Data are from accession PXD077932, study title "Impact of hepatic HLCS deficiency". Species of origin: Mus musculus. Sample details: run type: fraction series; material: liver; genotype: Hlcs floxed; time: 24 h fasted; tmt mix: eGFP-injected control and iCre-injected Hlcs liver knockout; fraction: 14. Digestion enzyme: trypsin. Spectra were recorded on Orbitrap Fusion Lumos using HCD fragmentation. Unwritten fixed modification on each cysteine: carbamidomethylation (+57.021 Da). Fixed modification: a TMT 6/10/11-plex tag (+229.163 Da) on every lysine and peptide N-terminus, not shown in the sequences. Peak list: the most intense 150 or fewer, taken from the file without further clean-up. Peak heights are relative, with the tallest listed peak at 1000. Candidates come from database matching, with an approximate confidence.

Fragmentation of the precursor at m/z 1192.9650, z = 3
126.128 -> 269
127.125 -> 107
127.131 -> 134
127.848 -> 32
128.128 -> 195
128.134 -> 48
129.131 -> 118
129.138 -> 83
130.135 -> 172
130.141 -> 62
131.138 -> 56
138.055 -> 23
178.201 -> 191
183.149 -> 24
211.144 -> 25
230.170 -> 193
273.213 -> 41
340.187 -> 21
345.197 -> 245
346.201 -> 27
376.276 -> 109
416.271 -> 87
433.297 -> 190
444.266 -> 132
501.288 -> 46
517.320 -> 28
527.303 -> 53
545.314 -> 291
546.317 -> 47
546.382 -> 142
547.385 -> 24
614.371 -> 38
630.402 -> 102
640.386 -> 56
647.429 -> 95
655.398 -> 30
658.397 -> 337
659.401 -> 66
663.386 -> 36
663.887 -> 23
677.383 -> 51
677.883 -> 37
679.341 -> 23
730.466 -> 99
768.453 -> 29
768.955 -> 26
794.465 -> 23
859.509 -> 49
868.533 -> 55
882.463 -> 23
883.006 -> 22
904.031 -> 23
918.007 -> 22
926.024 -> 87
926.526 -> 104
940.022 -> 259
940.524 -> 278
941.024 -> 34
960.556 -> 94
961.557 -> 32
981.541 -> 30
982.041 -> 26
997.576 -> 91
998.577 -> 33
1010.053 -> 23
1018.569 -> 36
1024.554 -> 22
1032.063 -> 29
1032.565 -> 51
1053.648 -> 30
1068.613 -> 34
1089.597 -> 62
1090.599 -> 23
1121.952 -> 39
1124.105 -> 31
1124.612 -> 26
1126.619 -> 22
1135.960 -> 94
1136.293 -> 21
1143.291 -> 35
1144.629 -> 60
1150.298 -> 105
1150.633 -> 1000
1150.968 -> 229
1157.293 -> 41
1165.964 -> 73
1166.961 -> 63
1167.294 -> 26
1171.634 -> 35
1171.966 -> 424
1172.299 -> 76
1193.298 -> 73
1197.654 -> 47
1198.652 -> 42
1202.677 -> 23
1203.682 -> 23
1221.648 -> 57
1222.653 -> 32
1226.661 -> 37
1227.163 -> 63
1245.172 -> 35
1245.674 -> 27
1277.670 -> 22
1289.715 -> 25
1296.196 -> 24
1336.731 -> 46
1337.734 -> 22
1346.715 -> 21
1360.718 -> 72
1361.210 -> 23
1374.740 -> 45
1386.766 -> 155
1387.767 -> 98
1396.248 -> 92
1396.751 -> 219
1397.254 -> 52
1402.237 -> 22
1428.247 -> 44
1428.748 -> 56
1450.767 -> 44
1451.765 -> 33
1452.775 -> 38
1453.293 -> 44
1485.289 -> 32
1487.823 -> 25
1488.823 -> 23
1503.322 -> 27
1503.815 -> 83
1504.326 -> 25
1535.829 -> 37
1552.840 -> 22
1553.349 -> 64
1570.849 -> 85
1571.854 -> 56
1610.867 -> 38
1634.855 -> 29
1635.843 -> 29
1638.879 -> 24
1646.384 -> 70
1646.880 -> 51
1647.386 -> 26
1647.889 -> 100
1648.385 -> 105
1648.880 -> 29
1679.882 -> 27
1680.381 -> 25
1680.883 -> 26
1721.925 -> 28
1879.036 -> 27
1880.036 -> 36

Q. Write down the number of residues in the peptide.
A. It has 28 residues.

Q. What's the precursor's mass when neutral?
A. The expression (m/z − 1.00728) × 3 evaluates to 3575.873 Da.

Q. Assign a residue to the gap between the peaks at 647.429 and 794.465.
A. Observed 147.036, residue mass 147.035, matched to methionine (M) with oxidation.

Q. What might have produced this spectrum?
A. DVTLPLEAERPLVTDM[+15.9949]TPSLETEM[+15.9949]TLGK (confidence 0.99)

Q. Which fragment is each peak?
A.
| m/z | ion |
|---|---|
| 658.397 | b4+ |
| 545.314 | b3+ |
| 940.524 | b15++ isotope |
| 126.128 | tag reporter |
| 940.022 | b15++ |
| 345.197 | b1+ |
| 128.128 | tag reporter |
| 230.170 | cleaved tag |
| 433.297 | y2+ |
| 130.135 | tag reporter |
| 1386.766 | y11-CH4SO+ |
| 546.382 | y3+ |
| 127.131 | tag reporter |
| 444.266 | b2+ |
| 129.131 | tag reporter |
| 376.276 | y1+ |
| 127.125 | tag reporter |
| 630.402 | y4-NH3+ |
| 730.466 | y5-CH4SO+ |
| 1387.767 | y11-CH4SO+ isotope |
| 647.429 | y4+ |
| 960.556 | y7-CH4SO+ |
| 997.576 | b7+ |
| 416.271 | a2+ |
| 129.138 | tag reporter |
| 659.401 | b4+ isotope |
| 130.141 | tag reporter |
| 1089.597 | y8-CH4SO+ |
| 640.386 | b4-H2O+ |
| 131.138 | tag reporter |
| 868.533 | b6+ |
| 527.303 | b3-H2O+ |
| 677.383 | b10++ |
| 859.509 | y6-CH4SO+ |
| 128.134 | tag reporter |
| 1197.654 | b9+ |
| 546.317 | b3+ isotope |
| 1336.731 | b10-NH3+ |
| 1450.767 | y11+ |
| 1198.652 | b9+ isotope |
| 1452.775 | y11+ 2nd isotope |
| 677.883 | b10++ isotope |
| 1880.036 | b15+ isotope |
| 1171.634 | prec-CH4SO+++ |
| 941.024 | b15++ 2nd isotope |
| 1068.613 | b8+ |
| 1451.765 | y11+ isotope |
| 998.577 | b7+ isotope |
| 961.557 | y7-CH4SO+ isotope |
| 1634.855 | y13-CH4SO+ |
| 517.320 | a3+ |
| 346.201 | b1+ isotope |
| 1879.036 | b15+ |
| 1289.715 | y10-CH4SO+ |
| 1487.823 | y12-CH4SO+ |
| 547.385 | y3+ isotope |
| 1488.823 | y12-CH4SO+ isotope |
| 1203.682 | y9-CH4SO+ isotope |
| 794.465 | y5+ |
| 1202.677 | y9-CH4SO+ |
| 1090.599 | y8-CH4SO+ isotope |
| 1024.554 | y7+ |
| 1337.734 | b10-NH3+ isotope |
| 340.187 | int PLE |

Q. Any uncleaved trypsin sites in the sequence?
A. None present.

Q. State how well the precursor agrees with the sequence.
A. Computed m/z 1192.9646, giving +0.3 ppm error.